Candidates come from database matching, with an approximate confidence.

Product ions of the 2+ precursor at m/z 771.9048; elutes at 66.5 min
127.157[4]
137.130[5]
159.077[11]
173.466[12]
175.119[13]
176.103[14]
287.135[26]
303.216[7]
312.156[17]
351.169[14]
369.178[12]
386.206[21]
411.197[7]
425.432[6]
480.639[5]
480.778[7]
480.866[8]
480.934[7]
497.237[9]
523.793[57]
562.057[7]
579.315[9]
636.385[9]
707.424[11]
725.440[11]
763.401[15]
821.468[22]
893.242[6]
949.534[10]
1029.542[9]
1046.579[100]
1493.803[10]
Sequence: [-17.0265]-QVTGQPQNASFVKR
Est. probability: 99%
Competing matches: none
PTMs: cyclisation to pyroglutamate on the N-terminus
Formula: C67H107N21O21
Theoretical neutral mass: 1541.7950 Da
Precursor error: +0.0 ppm
Matched intensity: 76%
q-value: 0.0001
Protein match: Torsin-1A-interacting protein 1 (TOR1AIP1, Q5JTV8)
Neutral mass: 1541.795 Da
Residues the ladder does not order: Q1-T3, S10-V12
Fragment assignments: y1 = 175.119; y2 = 303.216; y5 = 636.385; y6 = 707.424; y7 = 821.468; y8 = 949.534; y9 = 1046.579; y9++ = 523.793; b3 = 312.156; b4 = 369.178; b5 = 497.237; y10-NH3++ = 579.315; b4-H2O = 351.169; precursor-NH3++ = 763.401; int(TG) = 159.077; int(TGQ) = 287.135; int(VTGQ) = 386.206

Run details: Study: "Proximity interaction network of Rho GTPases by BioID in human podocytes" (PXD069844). The sample was prepared from Homo sapiens. Sample conditions: material: immortalized podocytes, streptavidin pulldown; treatment: BioID bait Rac1; genotype: nucleotide-free mutant. Proteins were cut into peptides with trypsin. Run on Orbitrap Fusion.